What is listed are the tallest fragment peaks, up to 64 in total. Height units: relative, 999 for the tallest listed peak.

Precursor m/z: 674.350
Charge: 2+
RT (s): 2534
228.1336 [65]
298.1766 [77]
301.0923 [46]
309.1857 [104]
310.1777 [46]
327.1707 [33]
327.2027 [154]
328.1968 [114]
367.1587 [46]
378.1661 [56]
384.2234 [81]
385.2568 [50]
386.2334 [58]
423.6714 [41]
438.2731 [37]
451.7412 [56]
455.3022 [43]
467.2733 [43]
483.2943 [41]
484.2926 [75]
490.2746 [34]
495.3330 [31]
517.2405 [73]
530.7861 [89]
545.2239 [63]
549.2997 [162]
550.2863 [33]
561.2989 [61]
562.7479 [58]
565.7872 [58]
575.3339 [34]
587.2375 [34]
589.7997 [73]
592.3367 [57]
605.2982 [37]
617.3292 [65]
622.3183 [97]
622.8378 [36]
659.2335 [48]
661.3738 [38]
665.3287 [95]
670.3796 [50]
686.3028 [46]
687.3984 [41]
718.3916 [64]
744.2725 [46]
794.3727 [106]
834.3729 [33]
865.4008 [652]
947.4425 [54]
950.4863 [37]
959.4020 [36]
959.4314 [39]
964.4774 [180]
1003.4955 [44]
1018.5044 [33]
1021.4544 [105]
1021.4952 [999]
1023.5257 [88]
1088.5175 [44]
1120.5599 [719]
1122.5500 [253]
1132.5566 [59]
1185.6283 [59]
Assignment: NLVGVAEDDFIR
Probability: 99%
Not ruled out: nothing close
Modified residues: none; Theoretical neutral mass: 1346.6830 Da; Matched intensity: 52%; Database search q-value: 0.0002; From protein: TonB-dependent receptor (CCNA_00615, A0A0H3C5V2); Location: 755-766; Measured neutral mass: 1346.685 Da
Ions assigned:
1021.4952,y_9
1120.5599,y_10
865.4008,y_7
964.4774,y_8
327.2027,b_3
794.3727,y_6
665.3287,y_5
384.2234,b_4
228.1336,b_2
617.3292,y_11(2+)
947.4425,y_8-NH3
310.1777,b_3-NH3
1003.4955,y_9-H2O
483.2943,b_5

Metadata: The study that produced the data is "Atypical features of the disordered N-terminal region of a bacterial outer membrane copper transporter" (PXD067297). Organism(s): Caulobacter vibrioides NA1000. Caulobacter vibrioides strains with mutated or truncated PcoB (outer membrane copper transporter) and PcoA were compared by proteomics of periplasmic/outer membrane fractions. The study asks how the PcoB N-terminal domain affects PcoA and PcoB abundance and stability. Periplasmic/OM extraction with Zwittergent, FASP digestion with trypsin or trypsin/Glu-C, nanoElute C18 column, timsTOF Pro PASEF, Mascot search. Recorded for this sample: strain: NA1000; medium: PYE. Enzymatic digestion was performed using trypsin. Spectra from timsTOF Pro.